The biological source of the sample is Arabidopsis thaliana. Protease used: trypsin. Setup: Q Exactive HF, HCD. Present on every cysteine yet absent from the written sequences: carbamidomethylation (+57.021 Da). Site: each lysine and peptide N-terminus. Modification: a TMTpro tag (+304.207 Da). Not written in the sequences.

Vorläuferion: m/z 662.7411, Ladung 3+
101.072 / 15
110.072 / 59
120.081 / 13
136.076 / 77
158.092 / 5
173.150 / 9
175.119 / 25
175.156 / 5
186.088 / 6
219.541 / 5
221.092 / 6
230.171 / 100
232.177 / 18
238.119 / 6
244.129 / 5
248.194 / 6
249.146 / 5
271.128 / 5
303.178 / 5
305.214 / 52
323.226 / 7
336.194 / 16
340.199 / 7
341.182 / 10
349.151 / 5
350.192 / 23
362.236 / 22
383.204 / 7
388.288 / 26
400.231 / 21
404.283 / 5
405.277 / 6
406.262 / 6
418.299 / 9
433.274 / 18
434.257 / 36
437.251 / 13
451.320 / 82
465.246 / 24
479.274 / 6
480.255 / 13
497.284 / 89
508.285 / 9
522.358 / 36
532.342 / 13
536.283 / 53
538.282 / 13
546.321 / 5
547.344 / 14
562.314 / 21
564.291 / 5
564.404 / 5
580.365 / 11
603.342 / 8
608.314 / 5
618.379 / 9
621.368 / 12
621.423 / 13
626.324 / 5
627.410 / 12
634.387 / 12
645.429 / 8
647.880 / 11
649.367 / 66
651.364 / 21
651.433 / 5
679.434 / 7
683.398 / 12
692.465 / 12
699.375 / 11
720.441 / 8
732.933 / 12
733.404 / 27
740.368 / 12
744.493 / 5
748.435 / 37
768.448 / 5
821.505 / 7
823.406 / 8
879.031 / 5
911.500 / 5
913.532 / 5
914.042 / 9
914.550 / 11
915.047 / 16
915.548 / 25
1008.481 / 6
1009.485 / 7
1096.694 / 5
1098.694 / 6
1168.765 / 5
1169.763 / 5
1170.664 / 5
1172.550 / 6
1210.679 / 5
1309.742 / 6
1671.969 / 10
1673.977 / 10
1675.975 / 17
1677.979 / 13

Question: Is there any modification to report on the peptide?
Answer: None to report.

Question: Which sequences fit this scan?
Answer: EIADKEAVAK (0.99)

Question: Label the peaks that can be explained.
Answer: 305.214 (intact tag); 406.262 (a1); 434.257 (b1); 451.320 (y1); 522.358 (y2); 547.344 (b2); 618.379 (b3); 621.423 (y3); 627.410 (y6^2); 647.880 (b6^2); 683.398 (b7^2); 692.465 (y4); 720.441 (y8^2); 732.933 (b8^2); 733.404 (b4); 768.448 (b9^2); 821.505 (y5)

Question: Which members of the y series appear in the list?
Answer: y1, y2, y3, y4, y5, y6 and y8.

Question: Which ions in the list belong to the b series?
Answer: b1, b2, b3, b4, b6, b7, b8 and b9.